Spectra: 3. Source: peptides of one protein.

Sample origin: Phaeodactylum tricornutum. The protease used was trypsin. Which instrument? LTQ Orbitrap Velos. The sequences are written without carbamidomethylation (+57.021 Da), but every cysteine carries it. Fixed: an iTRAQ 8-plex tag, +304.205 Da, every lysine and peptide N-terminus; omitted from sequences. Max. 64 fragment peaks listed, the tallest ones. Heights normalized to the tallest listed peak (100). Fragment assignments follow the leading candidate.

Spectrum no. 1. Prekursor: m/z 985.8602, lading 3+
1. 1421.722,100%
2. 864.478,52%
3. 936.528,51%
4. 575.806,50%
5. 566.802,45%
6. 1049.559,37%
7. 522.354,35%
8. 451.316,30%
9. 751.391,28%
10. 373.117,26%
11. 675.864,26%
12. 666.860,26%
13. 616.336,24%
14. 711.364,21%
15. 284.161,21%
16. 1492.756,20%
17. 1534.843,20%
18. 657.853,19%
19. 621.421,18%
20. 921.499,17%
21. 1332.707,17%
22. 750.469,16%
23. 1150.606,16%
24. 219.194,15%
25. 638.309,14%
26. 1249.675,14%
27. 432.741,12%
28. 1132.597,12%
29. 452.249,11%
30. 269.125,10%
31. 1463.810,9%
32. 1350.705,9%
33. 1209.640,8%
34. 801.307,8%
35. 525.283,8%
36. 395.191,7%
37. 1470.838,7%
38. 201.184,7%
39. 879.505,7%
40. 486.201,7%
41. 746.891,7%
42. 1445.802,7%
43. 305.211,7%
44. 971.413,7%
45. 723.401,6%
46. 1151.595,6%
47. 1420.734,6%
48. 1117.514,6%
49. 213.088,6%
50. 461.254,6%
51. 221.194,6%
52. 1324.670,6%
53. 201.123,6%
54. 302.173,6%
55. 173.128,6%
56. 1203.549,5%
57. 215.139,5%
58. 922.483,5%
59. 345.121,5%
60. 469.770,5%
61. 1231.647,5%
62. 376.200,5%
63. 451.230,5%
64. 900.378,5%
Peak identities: 173.128 = int TV-CO, 201.123 = int TV, 213.088 = int PD, 215.139 = int TL, 284.161 = int TVT-H2O, 302.173 = int TVT, 305.211 = tag ion, 373.117 = int PDC, 451.316 = y1, 452.249 = b1, 486.201 = int PDCI, 522.354 = y2, 621.421 = y3, 638.309 = b3, 711.364 = y10^2+, 723.401 = a4, 750.469 = y4, 751.391 = b4, 864.478 = b5, 879.505 = y5, 921.499 = b6, 936.528 = y6, 1049.559 = b7, 1132.597 = b8-H2O, 1150.606 = b8, 1209.640 = y8, 1249.675 = b9, 1324.670 = y9, 1332.707 = b10-H2O, 1421.722 = y10, 1445.802 = b11-H2O, 1463.810 = b11, 1470.838 = b12-CH4SO, 1492.756 = y11, 1534.843 = b12
Best candidate: M[Oxidation]GELLGQTVTLAPDCIGEEVAK, 99%

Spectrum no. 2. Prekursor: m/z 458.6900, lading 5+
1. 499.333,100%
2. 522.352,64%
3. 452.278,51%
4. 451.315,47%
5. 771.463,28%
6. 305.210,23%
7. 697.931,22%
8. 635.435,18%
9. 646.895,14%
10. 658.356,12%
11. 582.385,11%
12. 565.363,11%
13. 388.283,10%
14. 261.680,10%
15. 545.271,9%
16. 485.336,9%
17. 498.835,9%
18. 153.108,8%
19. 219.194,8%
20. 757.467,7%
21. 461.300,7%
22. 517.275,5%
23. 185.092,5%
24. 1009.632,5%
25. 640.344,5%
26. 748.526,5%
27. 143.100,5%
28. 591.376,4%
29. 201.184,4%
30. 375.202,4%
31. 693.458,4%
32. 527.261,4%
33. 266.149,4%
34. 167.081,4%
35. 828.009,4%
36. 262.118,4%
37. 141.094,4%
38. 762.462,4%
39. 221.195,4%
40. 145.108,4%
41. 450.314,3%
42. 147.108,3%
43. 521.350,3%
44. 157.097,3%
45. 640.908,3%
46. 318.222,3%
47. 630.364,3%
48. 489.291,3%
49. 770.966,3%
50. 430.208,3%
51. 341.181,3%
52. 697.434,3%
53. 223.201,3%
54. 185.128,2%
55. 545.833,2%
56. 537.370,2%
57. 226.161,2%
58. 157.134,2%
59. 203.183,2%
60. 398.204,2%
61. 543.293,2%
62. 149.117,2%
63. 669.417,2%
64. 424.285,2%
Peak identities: 157.097 = int VG, 157.134 = int LA-CO, 167.081 = int PS-H2O, 185.092 = int PS, 185.128 = int LA, 226.161 = y1^2+, 261.680 = y2^2+, 262.118 = int GGF, 305.210 = tag ion, 318.222 = y3^2+, 341.181 = int PSVG, 375.202 = int GGFL, 398.204 = int PSVGG, 424.285 = a1, 451.315 = y1, 452.278 = b1, 499.333 = b3^2+, 522.352 = y2, 537.370 = a2, 545.271 = int PSVGGF, 565.363 = b2, 591.376 = b5^2+, 635.435 = y3, 640.908 = b6^2+, 646.895 = y10^2+, 669.417 = b7^2+, 697.931 = b8^2+, 748.526 = y4, 762.462 = b9-H2O^2+, 771.463 = b9^2+, 828.009 = b10^2+, 1009.632 = y7
Best candidate: FLKPSVGGFLLAK, 90%

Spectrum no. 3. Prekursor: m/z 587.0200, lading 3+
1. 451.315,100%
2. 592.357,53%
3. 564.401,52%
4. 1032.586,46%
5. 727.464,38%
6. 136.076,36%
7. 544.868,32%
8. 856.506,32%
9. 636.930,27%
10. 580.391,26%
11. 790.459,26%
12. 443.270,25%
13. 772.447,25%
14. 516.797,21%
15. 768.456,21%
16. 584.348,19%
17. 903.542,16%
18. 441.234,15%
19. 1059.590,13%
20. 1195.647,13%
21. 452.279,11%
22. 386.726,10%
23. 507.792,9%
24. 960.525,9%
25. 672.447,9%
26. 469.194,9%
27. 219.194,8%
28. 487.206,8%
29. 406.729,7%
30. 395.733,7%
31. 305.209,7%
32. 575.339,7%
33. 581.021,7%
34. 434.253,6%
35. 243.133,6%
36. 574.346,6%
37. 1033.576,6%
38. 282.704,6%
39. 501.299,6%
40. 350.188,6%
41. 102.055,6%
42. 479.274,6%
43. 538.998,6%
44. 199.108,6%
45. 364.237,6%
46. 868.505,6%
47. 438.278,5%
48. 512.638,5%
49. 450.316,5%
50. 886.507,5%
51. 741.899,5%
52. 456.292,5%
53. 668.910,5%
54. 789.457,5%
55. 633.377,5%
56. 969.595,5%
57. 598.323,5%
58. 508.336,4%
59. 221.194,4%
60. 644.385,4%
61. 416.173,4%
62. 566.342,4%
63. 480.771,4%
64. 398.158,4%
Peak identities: 102.055 = Imm-E, 136.076 = Imm-Y, 199.108 = int PT, 243.133 = int IE, 282.704 = y2^2+, 305.209 = tag ion, 364.237 = y3^2+, 441.234 = int PTIE, 451.315 = y1, 479.274 = b2, 564.401 = y2, 574.346 = b3-H2O, 575.339 = y7-H2O^2+, 581.021 = prec-H2O^3+, 584.348 = y7^2+, 592.357 = b3, 727.464 = y3, 772.447 = b5-H2O, 790.459 = b5, 856.506 = y4, 903.542 = b6, 969.595 = y5, 1032.586 = b7, 1195.647 = b8
Best candidate: SSIPTIEYLK, 99%

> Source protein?
Phosphoglycerate kinase (PGK1, Q9M7P7).

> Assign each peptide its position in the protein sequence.
SSIPTIEYLK (82-91), MGELLGQTVTLAPDCIGEEVAK (123-144), FLKPSVGGFLLAK (205-217).

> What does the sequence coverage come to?
Sequence coverage is 10% (45 of 441 residues).